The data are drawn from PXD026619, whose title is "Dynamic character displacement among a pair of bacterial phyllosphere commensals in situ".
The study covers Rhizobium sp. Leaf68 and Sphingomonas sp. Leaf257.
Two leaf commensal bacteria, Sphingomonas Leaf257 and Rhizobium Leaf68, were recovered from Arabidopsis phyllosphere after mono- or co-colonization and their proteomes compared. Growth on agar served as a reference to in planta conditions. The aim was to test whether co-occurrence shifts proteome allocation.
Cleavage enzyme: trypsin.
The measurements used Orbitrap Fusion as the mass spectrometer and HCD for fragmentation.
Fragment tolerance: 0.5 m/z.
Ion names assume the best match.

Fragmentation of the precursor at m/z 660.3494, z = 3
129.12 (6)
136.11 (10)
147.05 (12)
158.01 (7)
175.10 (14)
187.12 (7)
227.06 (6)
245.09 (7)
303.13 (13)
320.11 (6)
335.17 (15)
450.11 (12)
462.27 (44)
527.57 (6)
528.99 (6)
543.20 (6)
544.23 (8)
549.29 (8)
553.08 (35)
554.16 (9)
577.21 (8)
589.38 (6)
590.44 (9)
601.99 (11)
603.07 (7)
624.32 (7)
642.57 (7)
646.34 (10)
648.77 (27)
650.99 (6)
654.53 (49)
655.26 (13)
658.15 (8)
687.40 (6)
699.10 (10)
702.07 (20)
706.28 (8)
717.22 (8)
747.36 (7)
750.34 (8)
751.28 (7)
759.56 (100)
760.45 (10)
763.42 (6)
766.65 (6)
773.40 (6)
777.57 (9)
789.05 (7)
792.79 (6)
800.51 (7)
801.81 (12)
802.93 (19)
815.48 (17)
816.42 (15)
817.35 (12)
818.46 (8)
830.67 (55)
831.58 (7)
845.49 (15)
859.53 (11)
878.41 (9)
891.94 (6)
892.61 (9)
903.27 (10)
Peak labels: 175.10 = y(1)+ +R; 462.27 = y(4)+ +SLS; 577.21 = y(5)+ +D; 706.28 = y(6)+ +E; 777.57 = y(7)+ +A; 892.61 = y(8)+ +D; 717.22 = y(13)++; 766.65 = y(14)++ +V; 801.81 = y(15)++ +A; 830.67 = y(16)++ +G; 320.11 = b(2)+ +YR; 747.36 = b(7)+; 544.23 = b(10)++ +ALR; 601.99 = b(11)++ +D; 702.07 = b(13)++ +AE; 759.56 = b(14)++ +D; 802.93 = b(15)++ +S; 859.53 = b(16)++ +L; 903.27 = b(17)++ +S; 158.01 = y(1)-NH3+; 245.09 = y(2)-NH3+; 303.13 = b(2)-NH3+; 800.51 = b(8)-H2O+; 654.53 = precursor-H2O+++; 136.11 = imm Y
Possible peptides:
1. YRGAVLSALRDAEDSLSR 99%
Mods: none
Mass error: +1.6 ppm
Cleavages seen: 13 of 17
Precursor neutral mass: 1978.026 Da
Order not fixed by the main ion series: Y1-R2, L6-S7, A8-R10